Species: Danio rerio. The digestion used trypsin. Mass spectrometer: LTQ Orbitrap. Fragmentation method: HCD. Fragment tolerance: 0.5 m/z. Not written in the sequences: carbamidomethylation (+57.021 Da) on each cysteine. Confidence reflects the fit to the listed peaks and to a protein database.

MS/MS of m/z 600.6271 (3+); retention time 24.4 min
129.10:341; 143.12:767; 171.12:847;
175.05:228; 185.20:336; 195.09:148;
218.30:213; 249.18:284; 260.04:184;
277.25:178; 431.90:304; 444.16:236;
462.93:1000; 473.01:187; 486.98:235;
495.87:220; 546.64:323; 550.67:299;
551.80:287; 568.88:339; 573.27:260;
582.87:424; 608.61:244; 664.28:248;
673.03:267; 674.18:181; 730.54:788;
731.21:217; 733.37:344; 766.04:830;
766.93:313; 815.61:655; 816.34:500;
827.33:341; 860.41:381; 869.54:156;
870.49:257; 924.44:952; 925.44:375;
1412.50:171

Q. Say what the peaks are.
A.
129.10  y1-H2O
143.12  a2
171.12  b2
218.30  y2
444.16  y4
550.67  y11^2
608.61  y12^2
664.28  y13-NH3^2 or y13-H2O^2
673.03  y13^2
730.54  y14^2
766.04  y15^2
815.61  y16^2
827.33  b17^2
869.54  y8

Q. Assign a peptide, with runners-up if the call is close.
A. AVVADEDGSSPEKAPEAK
Probability: 99%

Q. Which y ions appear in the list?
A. y2, y4, y8, y11, y12, y13, y14, y15 and y16.

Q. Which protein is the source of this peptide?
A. Uncharacterized protein trdn isoform X1 (trdn, A0AB32TCM8), residues 653 to 670.

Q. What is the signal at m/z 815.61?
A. That peak, m/z 815.61, is y16^2: the last 16 residues (VADEDGSSPEKAPEAK), charge 2+.